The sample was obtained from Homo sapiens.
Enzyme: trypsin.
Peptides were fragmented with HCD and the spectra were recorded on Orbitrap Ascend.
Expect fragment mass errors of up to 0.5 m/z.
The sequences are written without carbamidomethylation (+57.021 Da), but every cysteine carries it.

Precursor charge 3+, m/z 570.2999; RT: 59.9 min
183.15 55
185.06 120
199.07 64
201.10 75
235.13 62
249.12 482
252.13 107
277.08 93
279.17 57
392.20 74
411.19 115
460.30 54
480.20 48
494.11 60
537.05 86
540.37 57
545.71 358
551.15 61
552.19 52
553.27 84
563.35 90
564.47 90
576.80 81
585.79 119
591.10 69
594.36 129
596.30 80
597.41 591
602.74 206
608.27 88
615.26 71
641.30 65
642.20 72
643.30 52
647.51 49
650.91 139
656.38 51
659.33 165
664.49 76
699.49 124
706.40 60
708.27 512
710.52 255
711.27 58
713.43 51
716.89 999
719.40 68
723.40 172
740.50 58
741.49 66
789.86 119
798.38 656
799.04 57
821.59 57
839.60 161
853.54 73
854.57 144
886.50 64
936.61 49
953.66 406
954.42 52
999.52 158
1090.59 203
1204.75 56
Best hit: LYDLNHNEIGELIR(+10.01)
Confidence: very strong
Next best: n/a
Modified residues: a heavy SILAC label on R14 | Elemental formula: C69[13C]6H119N17[15N]4O24 | Calculated mass: 1707.8820 Da | Error: -2.4 ppm | Explained intensity: 58% | Bond coverage: 13 of 13 | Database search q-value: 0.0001 | Residues the ladder does not order: none
Peak identities:
| m/z | ion |
|---|---|
| 185.06 | y1 |
| 411.19 | y3 |
| 540.37 | y4 |
| 597.41 | y5 |
| 710.52 | y6 |
| 839.60 | y7 |
| 953.66 | y8 |
| 1090.59 | y9 |
| 545.71 | y9^2+ |
| 1204.75 | y10 |
| 602.74 | y10^2+ |
| 659.33 | y11^2+ |
| 716.89 | y12^2+ |
| 798.38 | y13^2+ |
| 277.08 | b2 |
| 392.20 | b3 |
| 999.52 | b8 |
| 706.40 | b12^2+ |
| 537.05 | y9-H2O^2+ |
| 249.12 | a2 |